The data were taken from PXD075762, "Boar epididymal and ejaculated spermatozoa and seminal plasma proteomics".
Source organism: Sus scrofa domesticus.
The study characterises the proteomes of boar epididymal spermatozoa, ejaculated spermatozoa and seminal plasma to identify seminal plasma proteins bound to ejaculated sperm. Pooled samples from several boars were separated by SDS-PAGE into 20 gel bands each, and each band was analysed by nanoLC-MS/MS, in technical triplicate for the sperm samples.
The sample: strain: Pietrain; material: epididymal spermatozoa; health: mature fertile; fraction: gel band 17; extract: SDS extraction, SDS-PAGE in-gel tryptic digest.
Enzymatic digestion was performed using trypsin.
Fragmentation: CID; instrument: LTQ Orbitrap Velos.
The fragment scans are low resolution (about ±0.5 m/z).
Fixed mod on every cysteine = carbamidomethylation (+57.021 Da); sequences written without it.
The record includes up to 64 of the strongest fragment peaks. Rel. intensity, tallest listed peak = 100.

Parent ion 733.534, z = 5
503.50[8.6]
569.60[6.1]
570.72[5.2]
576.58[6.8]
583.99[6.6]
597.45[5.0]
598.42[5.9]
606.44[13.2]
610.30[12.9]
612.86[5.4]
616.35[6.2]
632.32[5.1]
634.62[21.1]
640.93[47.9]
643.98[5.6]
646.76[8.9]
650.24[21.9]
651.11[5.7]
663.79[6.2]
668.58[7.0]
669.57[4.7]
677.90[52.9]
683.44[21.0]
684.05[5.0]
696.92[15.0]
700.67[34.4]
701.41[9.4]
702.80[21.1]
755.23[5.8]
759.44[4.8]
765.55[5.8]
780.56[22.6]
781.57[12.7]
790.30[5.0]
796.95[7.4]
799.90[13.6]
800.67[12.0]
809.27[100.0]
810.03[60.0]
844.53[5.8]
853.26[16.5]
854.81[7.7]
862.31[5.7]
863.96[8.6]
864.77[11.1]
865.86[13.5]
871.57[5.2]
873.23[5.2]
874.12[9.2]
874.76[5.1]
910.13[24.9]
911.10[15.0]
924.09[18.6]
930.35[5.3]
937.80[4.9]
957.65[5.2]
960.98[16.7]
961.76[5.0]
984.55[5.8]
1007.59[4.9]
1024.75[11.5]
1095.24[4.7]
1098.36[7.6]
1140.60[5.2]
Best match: GLAEGDHGFHVHQFGDNTQGCTSAGPHFNPESKK, 90%
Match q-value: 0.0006; Organism: Sus scrofa; Observed mass: 3662.634 Da
Peak identities:
1140.60	y10
606.44	y11^2+
700.67	y13^2+
780.56	y14^2+
809.27	y15^2+
853.26	b16^2+
910.13	b17^2+
640.93	b18^3+
1024.75	b19^2+
683.44	b19^3+